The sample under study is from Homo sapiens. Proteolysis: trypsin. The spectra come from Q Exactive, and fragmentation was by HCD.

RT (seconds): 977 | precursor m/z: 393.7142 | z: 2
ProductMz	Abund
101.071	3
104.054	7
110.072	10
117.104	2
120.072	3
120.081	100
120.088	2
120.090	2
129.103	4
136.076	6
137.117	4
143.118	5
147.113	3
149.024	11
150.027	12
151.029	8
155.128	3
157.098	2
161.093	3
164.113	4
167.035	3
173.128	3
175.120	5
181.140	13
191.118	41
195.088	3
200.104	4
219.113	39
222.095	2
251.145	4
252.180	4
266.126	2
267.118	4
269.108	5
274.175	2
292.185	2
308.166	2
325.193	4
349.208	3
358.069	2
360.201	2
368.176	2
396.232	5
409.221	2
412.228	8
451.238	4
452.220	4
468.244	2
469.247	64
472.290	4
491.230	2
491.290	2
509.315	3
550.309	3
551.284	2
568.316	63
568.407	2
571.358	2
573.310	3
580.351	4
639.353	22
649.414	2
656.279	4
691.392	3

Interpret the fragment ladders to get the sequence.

The precursor is at m/z 393.7142, its charge is 2+, and its neutral mass is 785.414 Da.

y ions, from the C-terminus, starting at water plus a proton (19.018):
y1 181.140: +162.122 = R(+6.02)
y3 325.193: +144.053 = a gap that could be G + S
y4 412.228: +87.035 = S
y5 469.247: +57.019 = G
y6 568.316: +99.069 = V
y7 639.353: +71.037 = A
From the end of the y ladder to the whole peptide (MH+): 147.07 = F

Putting the steps together: FAVGS<gap 144.053>R(+6). This is not a full sequence.

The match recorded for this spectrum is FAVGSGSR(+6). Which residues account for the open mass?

GS weighs 144.053, for the gap of 144.053.
Whole peptide: calculated 785.413 Da, measured 785.414.

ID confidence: 99%
Annotation:
ion	m/z
y1	181.14
y3	325.19
y4	412.23
y5	469.25
y6	568.32
y7	639.35
b2	219.11
y1-17	164.11
y2-17	251.15
y3-17	308.17
y5-18	451.24
y5-17	452.22
y6-18	550.31
y6-17	551.28
a2	191.12
internal VG-28	129.10
internal VG	157.10
immonium F	120.08